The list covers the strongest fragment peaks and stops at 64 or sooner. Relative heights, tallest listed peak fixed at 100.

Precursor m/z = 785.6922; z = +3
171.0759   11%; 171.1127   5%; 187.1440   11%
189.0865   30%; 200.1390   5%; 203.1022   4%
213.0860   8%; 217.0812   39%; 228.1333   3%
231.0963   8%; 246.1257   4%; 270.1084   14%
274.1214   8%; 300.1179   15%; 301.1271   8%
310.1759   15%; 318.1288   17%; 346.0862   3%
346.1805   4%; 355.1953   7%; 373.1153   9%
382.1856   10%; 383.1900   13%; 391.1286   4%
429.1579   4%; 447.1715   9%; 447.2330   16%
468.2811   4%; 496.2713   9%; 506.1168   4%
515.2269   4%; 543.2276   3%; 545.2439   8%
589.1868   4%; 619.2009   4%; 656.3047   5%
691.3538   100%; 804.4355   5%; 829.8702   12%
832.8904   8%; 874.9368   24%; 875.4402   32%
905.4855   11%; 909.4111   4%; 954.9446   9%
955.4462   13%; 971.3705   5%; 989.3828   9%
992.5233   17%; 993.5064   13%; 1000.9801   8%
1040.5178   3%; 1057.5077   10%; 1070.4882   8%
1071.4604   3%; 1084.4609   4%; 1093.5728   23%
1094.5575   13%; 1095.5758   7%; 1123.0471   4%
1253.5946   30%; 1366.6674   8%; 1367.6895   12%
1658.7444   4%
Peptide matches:
* SETEC(+57.02)PDGLLC(+57.02)TSTIPFHYK: 99%
Precursor mass error: -0.5 ppm; Intensity explained: 76%; Bonds covered: 13 of 19; Taxon: Homo sapiens; Neutral mass: 2354.055 Da; Stretches of unproven order: S1-E2, P6-L9, P16-F17, Y19-K20
Peaks accounted for:
171.1127 GL internal
189.0865 a2
203.1022 ET-CO internal
213.0860 PD internal
217.0812 b2
231.0963 ET internal
246.1257 LC(+57.02)-CO internal
270.1084 PDG internal
274.1214 LC(+57.02) internal
300.1179 b3-H2O
301.1271 HY internal
310.1759 y2
318.1288 b3
346.1805 y5 2+
373.1153 C(+57.02)PD internal
382.1856 PFH internal
383.1900 PDGL internal
391.1286 TEC(+57.02) internal
429.1579 b4-H2O
447.1715 b4
447.2330 y3
496.2713 PDGLL internal
589.1868 b5-H2O
656.3047 PDGLLC(+57.02) internal
691.3538 y5
804.4355 y6
874.9368 y15 2+
875.4402 y15 2+ M+1
905.4855 y7
954.9446 y16 2+
955.4462 y16 2+ M+1
971.3705 b9-H2O
989.3828 b9
992.5233 y8
1084.4609 b10-H2O
1093.5728 y9
1253.5946 y10
1366.6674 y11

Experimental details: In terms of species, the sample is from Homo sapiens. enzyme=trypsin. Tandem mass spectra were obtained by HCD.